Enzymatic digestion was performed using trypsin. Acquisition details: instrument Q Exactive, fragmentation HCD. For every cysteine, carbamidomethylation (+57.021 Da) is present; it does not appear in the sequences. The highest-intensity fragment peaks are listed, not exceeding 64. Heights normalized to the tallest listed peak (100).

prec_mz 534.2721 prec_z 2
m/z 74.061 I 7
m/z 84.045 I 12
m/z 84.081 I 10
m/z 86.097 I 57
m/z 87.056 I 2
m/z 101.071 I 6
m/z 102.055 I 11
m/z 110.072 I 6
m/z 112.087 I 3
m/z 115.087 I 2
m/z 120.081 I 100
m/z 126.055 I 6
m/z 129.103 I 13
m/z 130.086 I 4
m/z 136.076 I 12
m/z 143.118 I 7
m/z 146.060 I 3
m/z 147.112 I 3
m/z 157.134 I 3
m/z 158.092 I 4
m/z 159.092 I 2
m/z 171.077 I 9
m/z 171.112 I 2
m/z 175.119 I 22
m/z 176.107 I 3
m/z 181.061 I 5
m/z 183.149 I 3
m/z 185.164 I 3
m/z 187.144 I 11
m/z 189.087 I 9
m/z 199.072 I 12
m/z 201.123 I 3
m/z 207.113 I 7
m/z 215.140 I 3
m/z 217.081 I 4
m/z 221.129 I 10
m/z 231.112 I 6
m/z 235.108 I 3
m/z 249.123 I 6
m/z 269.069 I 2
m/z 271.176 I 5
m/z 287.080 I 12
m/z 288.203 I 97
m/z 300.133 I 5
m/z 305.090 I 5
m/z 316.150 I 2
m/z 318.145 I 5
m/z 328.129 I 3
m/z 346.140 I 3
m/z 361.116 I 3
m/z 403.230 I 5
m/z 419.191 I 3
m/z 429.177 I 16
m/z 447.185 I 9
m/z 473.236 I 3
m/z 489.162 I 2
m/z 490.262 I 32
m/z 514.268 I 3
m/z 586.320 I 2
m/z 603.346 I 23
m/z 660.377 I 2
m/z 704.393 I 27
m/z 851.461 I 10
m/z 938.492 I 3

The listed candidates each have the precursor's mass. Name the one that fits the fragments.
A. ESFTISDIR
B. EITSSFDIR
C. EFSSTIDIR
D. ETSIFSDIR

Answer A: ESFTISDIR. b and y ions with a match: 9 for A, 4 for B, 5 for C and 5 for D.

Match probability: 99%
Peak assignments: 74.061 is imm T, 84.045 is imm E-H2O, 86.097 is imm L/I, 102.055 is a1, 112.087 is imm R-NH3, 120.081 is imm F, 158.092 is y1-NH3, 175.119 is y1, 187.144 is int(TI-CO), 189.087 is a2, 199.072 is b2-H2O, 201.123 is int(IS), 207.113 is int(SF-CO), 215.140 is int(TI), 217.081 is b2, 221.129 is int(FT-CO), 231.112 is int(FT-H2O), 235.108 is int(SF), 249.123 is int(FT), 271.176 is y2-NH3, 288.203 is y2, 316.150 is int(ISD), 346.140 is b3-H2O, 403.230 is y3, 447.185 is b4-H2O, 473.236 is y4-NH3, 490.262 is y4, 586.320 is y5-NH3, 603.346 is y5, 704.393 is y6, 851.461 is y7, 938.492 is y8